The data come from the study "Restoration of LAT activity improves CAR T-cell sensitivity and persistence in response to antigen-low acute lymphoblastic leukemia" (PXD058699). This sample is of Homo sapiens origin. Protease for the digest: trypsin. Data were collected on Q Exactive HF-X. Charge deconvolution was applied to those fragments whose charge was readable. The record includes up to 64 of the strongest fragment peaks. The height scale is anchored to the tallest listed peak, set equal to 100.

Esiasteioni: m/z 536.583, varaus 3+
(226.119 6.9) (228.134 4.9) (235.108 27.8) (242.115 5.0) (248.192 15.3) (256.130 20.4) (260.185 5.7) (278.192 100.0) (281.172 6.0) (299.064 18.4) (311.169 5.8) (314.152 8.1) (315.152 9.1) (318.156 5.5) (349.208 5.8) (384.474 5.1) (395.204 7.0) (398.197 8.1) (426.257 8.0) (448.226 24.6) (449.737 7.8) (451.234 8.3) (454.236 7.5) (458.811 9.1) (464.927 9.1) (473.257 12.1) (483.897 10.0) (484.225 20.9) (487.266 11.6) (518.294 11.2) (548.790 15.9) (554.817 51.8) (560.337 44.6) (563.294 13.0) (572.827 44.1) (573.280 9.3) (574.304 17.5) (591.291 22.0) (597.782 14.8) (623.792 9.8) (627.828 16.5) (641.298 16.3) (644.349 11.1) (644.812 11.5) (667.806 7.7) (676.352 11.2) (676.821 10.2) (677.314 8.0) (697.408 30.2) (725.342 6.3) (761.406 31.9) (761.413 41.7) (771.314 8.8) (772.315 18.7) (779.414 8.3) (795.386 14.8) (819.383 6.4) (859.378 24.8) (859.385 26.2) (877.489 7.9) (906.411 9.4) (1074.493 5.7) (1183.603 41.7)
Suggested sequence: SAPASPTHPGLM(+15.99)S(+79.97)PR(+6.02)
Confidence: 0.98
Mods: oxidation on M12, phosphorylation on S13 and a heavy SILAC label on R15 | Elemental formula: C58[13C]6H105N20O24PS | Theoretical neutral mass: 1606.7270 Da | Cleavages seen: 6 of 14 | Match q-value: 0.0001 | Source protein: Forkhead box protein K1 (FOXK1, P85037) | Protein positions: 416-430 | Protein's organism: Homo sapiens | Order not fixed by the main ion series: S1-A2, P6-H8, P9-S13, P14-R15
Peak annotations:
| m/z | ion |
|---|---|
| 278.19 | y(2) |
| 859.39 | y(7) |
| 597.78 | y(10)++ |
| 641.30 | y(11)++ |
| 676.82 | y(12)++ |
| 725.34 | y(13)++ |
| 483.90 | y(13)+++ |
| 256.13 | b(3) |
| 260.19 | y(2)-H2O |
| 761.41 | y(7)-H3PO4 |
| 449.74 | y(8)-H3PO4++ |
| 548.79 | y(10)-H3PO4++ |
| 1183.60 | y(11)-H3PO4 |
| 627.83 | y(12)-H3PO4++ |
| 644.81 | y(12)-CH4SO++ |
| 667.81 | y(12)-H2O++ |
| 676.35 | y(13)-H3PO4++ |
| 573.28 | b(12)-H2O++ |
| 228.13 | a(3) |
| 454.24 | internal-PASPT |
| 591.29 | internal-PASPTH |